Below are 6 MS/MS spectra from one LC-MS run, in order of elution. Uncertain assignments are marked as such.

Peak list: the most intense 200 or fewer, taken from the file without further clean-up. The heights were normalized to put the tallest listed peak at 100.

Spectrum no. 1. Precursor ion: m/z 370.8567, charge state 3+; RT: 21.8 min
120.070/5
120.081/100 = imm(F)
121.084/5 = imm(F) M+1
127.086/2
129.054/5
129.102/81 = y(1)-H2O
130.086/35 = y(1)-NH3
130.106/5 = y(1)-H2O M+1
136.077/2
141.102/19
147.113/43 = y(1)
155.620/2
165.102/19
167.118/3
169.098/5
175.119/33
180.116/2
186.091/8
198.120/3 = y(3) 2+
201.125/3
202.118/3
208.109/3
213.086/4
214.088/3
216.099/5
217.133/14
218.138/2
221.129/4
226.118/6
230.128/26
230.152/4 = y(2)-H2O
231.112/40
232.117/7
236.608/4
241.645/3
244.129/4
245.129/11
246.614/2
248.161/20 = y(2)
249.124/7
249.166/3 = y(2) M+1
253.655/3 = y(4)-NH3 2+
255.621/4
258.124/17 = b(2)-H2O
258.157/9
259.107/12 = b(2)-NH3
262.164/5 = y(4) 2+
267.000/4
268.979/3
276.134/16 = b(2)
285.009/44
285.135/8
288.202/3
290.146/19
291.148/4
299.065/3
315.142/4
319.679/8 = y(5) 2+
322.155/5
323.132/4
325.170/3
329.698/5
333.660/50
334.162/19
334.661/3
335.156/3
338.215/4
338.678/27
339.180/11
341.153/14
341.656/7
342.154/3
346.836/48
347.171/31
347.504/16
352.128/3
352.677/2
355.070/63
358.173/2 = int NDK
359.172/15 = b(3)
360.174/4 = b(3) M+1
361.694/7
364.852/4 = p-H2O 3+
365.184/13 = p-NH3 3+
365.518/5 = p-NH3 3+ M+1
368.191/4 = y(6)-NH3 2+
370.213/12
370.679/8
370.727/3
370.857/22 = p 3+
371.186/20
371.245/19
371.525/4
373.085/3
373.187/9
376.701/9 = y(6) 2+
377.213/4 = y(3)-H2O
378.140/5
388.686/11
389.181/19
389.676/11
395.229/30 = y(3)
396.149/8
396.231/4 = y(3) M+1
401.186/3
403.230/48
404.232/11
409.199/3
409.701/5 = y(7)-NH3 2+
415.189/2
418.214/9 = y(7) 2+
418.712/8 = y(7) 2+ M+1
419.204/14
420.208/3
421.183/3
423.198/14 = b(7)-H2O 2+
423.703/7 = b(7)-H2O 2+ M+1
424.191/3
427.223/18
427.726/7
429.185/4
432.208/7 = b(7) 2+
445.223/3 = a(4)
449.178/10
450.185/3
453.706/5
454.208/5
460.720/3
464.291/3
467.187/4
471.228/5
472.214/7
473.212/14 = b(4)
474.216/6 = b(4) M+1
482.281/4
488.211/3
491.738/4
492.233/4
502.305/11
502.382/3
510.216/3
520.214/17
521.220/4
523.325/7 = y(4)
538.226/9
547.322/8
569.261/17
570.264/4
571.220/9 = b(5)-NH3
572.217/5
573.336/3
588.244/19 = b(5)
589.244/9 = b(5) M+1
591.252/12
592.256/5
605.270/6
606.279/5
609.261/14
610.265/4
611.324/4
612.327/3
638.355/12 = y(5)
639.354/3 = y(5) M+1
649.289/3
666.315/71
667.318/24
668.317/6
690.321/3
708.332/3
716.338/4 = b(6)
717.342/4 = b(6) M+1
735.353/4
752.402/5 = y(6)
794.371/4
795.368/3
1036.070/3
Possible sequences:
1) QFT(-18.01)NDKFTK	probable
Bonds covered: 7 of 8
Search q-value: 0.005
Protein's organism: Dicentrarchus labrax
Residues the ladder does not order: Q1-F2

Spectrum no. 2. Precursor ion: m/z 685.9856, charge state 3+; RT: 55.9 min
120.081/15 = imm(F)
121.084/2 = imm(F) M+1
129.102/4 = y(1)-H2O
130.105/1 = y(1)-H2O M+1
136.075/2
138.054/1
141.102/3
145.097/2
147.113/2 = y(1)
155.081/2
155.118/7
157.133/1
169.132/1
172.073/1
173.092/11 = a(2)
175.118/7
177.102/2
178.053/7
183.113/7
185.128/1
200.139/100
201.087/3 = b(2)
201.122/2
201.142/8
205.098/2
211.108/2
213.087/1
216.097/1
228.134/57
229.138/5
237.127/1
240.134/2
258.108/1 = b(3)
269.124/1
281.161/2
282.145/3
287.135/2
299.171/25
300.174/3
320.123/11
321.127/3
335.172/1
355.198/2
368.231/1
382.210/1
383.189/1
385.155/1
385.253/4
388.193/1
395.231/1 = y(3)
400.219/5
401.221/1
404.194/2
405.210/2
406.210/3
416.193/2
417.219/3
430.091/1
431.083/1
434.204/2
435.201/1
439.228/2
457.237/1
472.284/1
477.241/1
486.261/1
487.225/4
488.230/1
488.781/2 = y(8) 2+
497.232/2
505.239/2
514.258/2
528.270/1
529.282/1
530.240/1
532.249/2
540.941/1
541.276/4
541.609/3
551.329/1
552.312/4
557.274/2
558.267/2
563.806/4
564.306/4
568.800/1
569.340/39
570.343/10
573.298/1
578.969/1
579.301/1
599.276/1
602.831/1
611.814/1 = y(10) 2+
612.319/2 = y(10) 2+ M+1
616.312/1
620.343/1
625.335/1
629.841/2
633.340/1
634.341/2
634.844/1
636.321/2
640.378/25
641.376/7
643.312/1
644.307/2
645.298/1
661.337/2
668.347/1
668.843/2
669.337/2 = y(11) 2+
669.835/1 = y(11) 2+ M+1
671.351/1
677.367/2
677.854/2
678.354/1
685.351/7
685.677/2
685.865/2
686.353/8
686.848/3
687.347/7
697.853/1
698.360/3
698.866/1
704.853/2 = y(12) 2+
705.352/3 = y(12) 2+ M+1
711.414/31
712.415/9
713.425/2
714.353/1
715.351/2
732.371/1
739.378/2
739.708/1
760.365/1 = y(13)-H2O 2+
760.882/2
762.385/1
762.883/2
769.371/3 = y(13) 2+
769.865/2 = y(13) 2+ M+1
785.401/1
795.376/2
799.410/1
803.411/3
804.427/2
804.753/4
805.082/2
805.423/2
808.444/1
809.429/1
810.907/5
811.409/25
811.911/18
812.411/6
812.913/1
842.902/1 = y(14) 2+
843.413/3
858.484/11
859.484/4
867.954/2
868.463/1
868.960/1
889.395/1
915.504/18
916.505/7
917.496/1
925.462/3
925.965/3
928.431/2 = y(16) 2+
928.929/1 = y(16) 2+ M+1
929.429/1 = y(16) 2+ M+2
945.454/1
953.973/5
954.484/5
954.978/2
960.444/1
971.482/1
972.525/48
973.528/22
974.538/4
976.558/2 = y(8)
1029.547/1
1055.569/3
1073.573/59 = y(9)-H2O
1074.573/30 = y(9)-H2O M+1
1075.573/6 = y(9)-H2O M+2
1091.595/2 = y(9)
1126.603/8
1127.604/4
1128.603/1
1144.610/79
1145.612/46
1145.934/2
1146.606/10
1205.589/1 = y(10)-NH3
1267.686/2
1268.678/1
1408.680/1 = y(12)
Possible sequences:
1) AEGNFEADMN(+0.98)NRPLTFTK	favoured

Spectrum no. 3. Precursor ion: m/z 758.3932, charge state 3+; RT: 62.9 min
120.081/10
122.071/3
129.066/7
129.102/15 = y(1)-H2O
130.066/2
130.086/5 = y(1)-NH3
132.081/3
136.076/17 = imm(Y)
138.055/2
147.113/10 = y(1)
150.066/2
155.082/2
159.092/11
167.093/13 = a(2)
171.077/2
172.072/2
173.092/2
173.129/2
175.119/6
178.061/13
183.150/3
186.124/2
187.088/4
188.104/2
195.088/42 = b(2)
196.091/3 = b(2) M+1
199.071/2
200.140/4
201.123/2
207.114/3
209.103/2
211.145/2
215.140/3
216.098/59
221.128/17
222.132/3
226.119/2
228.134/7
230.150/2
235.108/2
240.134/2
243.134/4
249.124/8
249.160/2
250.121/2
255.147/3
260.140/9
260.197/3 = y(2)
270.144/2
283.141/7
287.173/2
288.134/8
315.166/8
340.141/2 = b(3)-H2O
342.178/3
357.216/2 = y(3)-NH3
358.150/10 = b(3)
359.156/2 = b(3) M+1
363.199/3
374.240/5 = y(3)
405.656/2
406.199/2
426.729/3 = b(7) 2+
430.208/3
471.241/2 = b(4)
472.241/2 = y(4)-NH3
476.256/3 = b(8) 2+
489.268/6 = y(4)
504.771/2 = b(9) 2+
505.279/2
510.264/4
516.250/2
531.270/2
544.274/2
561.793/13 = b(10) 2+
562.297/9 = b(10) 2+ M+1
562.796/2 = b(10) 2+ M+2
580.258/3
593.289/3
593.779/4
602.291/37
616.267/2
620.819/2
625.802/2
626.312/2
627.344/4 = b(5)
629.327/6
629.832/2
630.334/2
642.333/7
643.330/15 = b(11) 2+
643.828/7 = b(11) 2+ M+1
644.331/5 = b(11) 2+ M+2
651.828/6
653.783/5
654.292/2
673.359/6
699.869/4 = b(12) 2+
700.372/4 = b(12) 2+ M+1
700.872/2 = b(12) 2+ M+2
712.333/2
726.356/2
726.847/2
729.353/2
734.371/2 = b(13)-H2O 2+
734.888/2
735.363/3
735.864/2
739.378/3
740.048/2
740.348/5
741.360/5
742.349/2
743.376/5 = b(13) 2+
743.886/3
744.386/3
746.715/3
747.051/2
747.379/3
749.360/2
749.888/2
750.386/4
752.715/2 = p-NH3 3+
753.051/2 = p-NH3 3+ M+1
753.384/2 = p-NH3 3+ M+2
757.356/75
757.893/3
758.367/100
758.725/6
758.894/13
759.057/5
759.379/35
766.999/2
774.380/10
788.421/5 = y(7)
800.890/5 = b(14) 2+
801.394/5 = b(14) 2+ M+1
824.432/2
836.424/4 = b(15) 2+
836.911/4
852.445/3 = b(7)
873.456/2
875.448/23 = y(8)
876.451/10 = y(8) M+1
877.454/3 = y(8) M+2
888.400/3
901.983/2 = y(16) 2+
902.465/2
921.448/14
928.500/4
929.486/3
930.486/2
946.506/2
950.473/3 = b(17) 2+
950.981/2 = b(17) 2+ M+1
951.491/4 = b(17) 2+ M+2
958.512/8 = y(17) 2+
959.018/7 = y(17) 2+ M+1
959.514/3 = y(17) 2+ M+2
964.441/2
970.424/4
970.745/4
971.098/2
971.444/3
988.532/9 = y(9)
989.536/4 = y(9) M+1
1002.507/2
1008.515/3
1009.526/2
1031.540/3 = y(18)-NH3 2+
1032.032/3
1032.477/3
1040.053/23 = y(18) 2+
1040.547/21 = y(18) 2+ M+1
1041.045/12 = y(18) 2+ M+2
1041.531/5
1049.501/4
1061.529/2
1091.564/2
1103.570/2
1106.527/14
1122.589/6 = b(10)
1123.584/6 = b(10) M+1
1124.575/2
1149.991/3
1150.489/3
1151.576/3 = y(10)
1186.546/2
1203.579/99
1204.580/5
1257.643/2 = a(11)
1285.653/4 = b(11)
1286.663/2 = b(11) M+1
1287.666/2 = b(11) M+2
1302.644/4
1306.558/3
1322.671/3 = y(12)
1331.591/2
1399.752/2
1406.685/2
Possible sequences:
1) GHYIRPQVGNYLSDAIDNIK	secure
Bonds covered: 17 of 19
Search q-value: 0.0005
Protein's organism: Dicentrarchus labrax
Termini: one end was not made by the enzyme
Residues the ladder does not order: G1-H2, P6-Q7

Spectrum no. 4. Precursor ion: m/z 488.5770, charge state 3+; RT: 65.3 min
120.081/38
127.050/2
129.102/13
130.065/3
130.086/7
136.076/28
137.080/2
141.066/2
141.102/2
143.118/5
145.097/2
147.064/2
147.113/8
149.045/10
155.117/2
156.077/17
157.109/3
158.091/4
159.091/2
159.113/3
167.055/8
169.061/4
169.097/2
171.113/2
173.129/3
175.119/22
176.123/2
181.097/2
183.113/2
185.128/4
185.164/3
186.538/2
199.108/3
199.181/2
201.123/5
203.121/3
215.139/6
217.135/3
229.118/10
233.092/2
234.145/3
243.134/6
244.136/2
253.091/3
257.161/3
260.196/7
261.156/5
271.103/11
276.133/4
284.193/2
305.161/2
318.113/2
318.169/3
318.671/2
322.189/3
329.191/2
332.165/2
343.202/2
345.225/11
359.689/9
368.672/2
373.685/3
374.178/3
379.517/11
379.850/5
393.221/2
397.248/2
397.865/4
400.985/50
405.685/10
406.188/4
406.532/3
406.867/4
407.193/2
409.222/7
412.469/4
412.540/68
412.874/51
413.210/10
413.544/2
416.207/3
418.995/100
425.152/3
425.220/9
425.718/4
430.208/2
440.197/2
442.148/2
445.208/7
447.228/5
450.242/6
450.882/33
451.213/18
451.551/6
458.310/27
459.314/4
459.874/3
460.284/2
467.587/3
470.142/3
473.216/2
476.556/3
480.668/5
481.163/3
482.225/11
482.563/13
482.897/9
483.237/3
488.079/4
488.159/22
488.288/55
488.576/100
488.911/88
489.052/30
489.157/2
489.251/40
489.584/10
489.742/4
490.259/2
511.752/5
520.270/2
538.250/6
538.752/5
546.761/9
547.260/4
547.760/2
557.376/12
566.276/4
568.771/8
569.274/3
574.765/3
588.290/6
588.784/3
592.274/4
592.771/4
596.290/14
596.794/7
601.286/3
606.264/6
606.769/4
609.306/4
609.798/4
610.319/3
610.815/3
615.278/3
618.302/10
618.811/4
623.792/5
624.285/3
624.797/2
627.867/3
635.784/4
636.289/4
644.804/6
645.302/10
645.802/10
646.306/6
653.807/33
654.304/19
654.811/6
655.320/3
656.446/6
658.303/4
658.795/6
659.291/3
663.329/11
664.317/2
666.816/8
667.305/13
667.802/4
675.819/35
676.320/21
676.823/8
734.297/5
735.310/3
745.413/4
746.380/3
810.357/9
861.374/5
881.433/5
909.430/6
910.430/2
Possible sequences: none found

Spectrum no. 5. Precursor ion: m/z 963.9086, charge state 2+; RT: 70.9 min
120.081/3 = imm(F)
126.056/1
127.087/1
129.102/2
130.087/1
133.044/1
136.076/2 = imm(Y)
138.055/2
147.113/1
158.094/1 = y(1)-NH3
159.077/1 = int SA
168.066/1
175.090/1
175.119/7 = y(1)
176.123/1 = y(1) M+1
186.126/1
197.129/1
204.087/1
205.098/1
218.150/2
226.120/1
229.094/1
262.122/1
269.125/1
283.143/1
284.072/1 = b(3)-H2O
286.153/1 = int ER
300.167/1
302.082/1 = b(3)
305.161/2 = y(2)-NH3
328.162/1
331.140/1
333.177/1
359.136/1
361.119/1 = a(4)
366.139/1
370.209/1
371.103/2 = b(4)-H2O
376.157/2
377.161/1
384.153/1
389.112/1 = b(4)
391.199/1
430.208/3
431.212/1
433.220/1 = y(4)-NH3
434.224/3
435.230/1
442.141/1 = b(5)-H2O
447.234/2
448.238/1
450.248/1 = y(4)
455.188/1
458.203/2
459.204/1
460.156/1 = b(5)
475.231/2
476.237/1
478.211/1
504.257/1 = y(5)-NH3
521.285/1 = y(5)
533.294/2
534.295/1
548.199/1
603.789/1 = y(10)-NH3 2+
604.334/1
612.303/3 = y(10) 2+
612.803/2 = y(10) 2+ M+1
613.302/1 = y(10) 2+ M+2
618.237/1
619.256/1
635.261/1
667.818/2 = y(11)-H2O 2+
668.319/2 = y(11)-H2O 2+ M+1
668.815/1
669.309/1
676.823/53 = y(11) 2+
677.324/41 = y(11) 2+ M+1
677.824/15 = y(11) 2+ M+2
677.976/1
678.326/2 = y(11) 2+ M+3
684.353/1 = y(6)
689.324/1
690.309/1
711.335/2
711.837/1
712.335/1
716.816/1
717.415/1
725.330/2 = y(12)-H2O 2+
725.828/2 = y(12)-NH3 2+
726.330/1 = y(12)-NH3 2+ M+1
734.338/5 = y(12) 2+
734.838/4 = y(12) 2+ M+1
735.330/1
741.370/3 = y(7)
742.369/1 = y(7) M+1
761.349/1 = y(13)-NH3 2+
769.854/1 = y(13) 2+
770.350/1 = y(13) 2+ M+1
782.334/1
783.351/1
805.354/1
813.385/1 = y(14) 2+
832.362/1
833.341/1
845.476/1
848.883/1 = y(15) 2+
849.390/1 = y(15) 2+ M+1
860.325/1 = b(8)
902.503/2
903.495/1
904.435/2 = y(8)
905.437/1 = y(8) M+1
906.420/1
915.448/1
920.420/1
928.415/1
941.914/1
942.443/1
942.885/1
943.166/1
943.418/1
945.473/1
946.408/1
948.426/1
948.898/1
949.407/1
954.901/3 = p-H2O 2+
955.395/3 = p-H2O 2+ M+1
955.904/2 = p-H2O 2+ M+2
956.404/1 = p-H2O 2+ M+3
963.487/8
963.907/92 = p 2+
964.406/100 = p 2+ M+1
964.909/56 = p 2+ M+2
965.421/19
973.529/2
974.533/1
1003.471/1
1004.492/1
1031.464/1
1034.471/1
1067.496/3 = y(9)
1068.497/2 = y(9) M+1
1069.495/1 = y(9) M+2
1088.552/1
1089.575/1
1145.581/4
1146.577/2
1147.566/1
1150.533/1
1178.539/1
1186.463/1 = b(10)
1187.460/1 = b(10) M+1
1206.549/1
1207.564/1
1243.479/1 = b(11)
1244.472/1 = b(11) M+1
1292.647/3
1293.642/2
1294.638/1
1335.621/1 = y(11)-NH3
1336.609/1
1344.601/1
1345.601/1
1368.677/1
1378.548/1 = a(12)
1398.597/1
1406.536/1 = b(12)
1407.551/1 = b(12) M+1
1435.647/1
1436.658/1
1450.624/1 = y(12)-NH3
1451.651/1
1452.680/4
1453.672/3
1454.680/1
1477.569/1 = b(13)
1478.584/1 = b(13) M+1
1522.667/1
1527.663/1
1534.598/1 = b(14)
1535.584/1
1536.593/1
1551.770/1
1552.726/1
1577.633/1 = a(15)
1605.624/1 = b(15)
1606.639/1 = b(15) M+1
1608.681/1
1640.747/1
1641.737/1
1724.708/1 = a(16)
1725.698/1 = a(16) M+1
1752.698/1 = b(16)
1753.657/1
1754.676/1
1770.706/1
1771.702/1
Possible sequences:
1) C(+39.99)SASADERYYGYAGAFR	favoured

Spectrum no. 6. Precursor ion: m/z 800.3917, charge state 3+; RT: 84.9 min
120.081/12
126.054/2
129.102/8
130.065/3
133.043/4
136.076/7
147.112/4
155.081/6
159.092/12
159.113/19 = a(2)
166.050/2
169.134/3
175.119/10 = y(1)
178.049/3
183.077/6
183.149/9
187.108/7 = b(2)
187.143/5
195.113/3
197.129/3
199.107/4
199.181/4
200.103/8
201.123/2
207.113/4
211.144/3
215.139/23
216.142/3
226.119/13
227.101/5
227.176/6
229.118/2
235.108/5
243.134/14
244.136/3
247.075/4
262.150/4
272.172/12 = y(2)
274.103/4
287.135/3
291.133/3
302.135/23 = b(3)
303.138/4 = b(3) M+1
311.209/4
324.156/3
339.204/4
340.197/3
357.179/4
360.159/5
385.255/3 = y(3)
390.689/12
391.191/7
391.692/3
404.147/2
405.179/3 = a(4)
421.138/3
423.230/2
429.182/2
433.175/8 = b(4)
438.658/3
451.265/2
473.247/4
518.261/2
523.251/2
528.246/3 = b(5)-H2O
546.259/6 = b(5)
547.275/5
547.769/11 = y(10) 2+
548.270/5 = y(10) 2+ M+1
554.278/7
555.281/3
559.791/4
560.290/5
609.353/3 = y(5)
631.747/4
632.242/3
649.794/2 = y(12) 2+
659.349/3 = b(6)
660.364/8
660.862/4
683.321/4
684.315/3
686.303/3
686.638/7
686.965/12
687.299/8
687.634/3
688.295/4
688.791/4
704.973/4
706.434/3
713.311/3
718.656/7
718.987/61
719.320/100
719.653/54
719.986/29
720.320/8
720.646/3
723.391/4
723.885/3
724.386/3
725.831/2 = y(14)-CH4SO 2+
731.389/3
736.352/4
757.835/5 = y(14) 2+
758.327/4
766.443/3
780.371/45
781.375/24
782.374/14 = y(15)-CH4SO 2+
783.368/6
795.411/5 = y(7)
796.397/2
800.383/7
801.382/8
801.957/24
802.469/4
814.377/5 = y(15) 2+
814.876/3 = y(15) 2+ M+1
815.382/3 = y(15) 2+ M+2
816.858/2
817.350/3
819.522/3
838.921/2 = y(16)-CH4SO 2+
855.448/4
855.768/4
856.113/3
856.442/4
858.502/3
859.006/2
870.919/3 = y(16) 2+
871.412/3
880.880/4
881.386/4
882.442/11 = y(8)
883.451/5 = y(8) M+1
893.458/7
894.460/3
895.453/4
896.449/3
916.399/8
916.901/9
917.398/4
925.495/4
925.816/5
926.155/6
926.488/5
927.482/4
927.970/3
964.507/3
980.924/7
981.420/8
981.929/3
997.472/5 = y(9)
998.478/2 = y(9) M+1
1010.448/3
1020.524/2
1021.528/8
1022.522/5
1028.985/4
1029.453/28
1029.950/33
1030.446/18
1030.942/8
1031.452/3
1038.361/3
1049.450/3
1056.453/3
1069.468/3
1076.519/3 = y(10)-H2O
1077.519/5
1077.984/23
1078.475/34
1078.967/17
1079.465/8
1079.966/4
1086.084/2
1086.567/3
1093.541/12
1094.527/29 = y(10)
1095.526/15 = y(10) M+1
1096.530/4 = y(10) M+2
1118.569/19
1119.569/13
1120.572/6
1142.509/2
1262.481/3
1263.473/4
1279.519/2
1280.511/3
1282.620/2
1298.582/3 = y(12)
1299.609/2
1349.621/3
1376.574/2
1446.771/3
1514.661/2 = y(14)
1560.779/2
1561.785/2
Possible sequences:
1) SVDMIILLTDGM(+15.99)PN(+0.98)SGESHLPR	secure
Bonds covered: 16 of 21
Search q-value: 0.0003
Residues the ladder does not order: S1-V2, T9-D10, G11-M12, G16-E17, S18-H19

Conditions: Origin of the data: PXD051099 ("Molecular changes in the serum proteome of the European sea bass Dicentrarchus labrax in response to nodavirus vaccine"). Species of origin: Dicentrarchus labrax. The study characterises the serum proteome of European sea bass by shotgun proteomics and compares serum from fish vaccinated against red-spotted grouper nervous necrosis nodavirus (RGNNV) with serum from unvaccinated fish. Serum proteins run briefly into SDS-PAGE, excised as a single band, trypsin digested; peptides separated by reverse-phase nanoLC (Vanquish Neo) and analysed label-free on an Orbitrap Exploris 480. The sample: material: blood serum. Digestion was done with trypsin. The experiment used Orbitrap Exploris 480 as its mass spectrometer.